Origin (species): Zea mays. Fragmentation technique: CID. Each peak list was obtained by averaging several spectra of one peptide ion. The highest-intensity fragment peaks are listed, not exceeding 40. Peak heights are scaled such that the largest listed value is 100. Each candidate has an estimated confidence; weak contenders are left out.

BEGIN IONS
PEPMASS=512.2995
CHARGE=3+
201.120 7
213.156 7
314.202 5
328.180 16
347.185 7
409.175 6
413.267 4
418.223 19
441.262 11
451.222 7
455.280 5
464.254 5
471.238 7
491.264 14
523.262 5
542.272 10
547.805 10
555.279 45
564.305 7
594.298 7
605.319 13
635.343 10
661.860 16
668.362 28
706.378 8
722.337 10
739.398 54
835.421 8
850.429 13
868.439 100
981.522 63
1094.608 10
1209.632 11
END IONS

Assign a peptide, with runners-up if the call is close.
  IVLDIIEAIHAAEK (confidence 99%)

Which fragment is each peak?
y3 +AEK = 347.185 | y4 +A = 418.223 | y5 +H = 555.279 | y6 +I = 668.362 | y7 +A = 739.398 | y8 +E = 868.439 | y9 +I = 981.522 | y9++ = 491.264 | y10 +I = 1094.608 | y10++ = 547.805 | y11 +D = 1209.632 | y11++ = 605.319 | y12++ +L = 661.860 | b2 +IV = 213.156 | b4 +LD = 441.262 | y8-H2O = 850.429 | a4 = 413.267 | int. VLD = 328.180 | int. HAAE = 409.175 | int. EAIH = 451.222 | int. LDII = 455.280 | int. DIIE = 471.238

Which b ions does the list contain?
b2 and b4.

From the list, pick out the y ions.
y3, y4, y5, y6, y7, y8, y9, y10, y11 and y12.